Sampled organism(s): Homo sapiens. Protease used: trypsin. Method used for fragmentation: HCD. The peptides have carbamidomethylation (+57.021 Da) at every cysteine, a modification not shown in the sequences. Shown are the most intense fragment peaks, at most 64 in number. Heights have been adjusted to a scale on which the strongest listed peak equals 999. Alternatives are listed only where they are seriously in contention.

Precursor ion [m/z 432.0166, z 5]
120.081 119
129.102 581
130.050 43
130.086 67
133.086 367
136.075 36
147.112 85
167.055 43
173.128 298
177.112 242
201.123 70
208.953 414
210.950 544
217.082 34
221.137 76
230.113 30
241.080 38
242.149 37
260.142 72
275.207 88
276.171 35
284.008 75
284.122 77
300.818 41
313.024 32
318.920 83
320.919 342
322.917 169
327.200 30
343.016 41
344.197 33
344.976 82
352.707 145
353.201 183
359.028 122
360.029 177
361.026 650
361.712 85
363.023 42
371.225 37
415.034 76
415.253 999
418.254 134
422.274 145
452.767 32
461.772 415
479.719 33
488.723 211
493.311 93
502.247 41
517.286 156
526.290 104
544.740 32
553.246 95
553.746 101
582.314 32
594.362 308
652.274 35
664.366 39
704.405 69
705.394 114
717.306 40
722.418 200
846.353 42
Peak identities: 147.112 (y1), 275.207 (y2), 422.274 (y3), 493.311 (y4), 594.362 (y5), 722.418 (y6), 361.712 (y6++), 418.254 (y7++), 461.772 (y8++), 526.290 (y9++), 260.142 (b2), 488.723 (b9++), 553.246 (b10++), 129.102 (y1-H2O), 130.086 (y1-NH3), 704.405 (y6-H2O), 705.394 (y6-NH3), 352.707 (y6-H2O++), 353.201 (y6-NH3++), 452.767 (y8-H2O++), 517.286 (y9-H2O++), 479.719 (b9-H2O++), 652.274 (b12-H2O++), 120.081 (imm(F)), 553.746 (b10++ iso1)
Proposed peptides:
#1 MKSEAKDGEEESLQTAFKK - almost certain, 99%
Chemical formula: C91H150N24O34S
Backbone bonds with an ion: 11 of 18
Organism: Homo sapiens
Precursor neutral mass: 2155.047 Da
Order taken from the database: M1-K2, S3-E9